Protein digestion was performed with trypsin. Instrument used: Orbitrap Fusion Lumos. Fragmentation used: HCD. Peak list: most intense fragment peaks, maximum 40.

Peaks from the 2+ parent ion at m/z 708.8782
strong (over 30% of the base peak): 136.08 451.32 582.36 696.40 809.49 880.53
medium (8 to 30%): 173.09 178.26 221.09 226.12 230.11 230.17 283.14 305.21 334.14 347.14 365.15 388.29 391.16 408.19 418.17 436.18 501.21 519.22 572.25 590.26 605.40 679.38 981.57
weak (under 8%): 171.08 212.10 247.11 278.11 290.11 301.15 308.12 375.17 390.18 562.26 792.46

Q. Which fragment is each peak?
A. 696.40 is y3, 451.32 is y1, 582.36 is y2, 809.49 is y4, 136.08 is immonium Y, 880.53 is y5, 981.57 is y6, 590.26 is b7-18, 519.22 is b6-18, 679.38 is y3-17, 305.21 is tag ion, 436.18 is b5, 221.09 is GY internal, 408.19 is a5, 418.17 is b5-18, 347.14 is b4-18, 173.09 is AT internal, 365.15 is b4, 230.11 is GAT internal, 308.12 is b3, 278.11 is GYG internal, 212.10 is GAT-18 internal, 290.11 is b3-18, 301.15 is GATA internal, 792.46 is y4-17

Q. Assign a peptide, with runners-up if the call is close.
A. SGYGATALNMK(tmtpro)
Estimated confidence: 99%

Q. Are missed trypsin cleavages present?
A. Missed sites: 0.

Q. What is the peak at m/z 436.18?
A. m/z 436.18 is b5: the first 5 residues (SGYGA), charge 1+.

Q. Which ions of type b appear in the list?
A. b3, b4 and b5.